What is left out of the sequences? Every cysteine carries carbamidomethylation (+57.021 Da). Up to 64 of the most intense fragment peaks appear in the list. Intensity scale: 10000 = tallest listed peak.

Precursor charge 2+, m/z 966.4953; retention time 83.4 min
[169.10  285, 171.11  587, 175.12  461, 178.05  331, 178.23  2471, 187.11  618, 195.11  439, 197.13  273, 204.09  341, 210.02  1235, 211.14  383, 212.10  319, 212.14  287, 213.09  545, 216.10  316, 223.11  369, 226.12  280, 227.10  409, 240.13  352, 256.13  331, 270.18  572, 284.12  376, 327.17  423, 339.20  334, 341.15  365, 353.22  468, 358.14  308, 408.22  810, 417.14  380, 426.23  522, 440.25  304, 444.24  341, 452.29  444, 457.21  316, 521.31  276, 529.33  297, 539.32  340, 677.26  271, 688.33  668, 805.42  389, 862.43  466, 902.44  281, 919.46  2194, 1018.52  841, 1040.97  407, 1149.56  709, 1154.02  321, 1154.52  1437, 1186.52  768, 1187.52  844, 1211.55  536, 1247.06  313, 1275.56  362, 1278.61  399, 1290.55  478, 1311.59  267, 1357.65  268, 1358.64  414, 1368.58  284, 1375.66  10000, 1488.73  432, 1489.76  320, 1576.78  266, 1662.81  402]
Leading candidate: GIVSSIPEMVGGGLSSTNAR, confident, 99%
Modifications: none
Formula: C80H138N24O29S
Precursor mass error: -1.1 ppm
Order taken from the database: G1-I2, G13-A19
Assigned peaks: 169.10 int VS-H2O, 171.11 b2, 175.12 y1, 187.11 int VS, 211.14 int IP, 216.10 int TN, 227.10 int PE, 270.18 b3, 339.20 b4-H2O, 358.14 int PEM, 426.23 b5-H2O, 444.24 b5, 457.21 int PEMV, 539.32 b6-H2O, 688.33 y14++, 805.42 y8, 862.43 y9, 902.44 y10-NH3, 919.46 y10, 1018.52 y11, 1149.56 y12, 1278.61 y13, 1357.65 y14-H2O, 1358.64 y14-NH3, 1375.66 y14, 1488.73 y15, 1662.81 y17

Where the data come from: Sample organism: Magallana hongkongensis. Conditions of this sample: material: larval shell; time: larva. Cleaved with trypsin. Instrument used: Orbitrap Fusion Lumos. Fragmentation used: HCD.